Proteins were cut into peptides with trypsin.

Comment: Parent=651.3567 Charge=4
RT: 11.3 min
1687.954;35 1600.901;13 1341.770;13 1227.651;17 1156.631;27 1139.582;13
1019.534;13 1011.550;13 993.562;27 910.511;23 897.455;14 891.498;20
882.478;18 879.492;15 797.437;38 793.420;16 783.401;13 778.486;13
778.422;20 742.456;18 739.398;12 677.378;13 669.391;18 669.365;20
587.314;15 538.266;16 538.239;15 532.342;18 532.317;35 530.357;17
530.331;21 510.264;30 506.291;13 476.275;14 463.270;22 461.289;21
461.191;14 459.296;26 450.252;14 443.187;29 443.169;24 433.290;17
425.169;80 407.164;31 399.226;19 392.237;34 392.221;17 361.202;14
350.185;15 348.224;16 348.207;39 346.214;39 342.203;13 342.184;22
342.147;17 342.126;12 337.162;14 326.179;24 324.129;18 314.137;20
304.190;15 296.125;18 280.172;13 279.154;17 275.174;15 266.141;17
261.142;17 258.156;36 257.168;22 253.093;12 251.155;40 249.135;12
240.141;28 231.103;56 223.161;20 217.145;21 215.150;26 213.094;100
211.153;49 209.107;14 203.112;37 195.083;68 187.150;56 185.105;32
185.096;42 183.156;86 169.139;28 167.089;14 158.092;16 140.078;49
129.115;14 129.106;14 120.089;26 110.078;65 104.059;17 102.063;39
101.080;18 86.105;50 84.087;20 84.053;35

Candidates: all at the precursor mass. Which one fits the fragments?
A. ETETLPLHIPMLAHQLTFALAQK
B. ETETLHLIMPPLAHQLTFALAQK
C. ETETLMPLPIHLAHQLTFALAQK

ETETLMPLPIHLAHQLTFALAQK, choice C.

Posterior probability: 99%
Fragment annotation: b2-H2O (213.094); b2 (231.103); y3 (346.214); y15 (1687.954); y10 (1156.631); y4 (459.296); b4-H2O (443.169); y5 (530.331); y7 (778.422); y8 (891.498); y11 (1227.651); y2 (275.174); b4 (461.191); b8-H2O (897.455); y10-NH3 (1139.582); y6 (677.378); b14-H2O++ (783.401); y13++ (739.398); b3-H2O (342.126)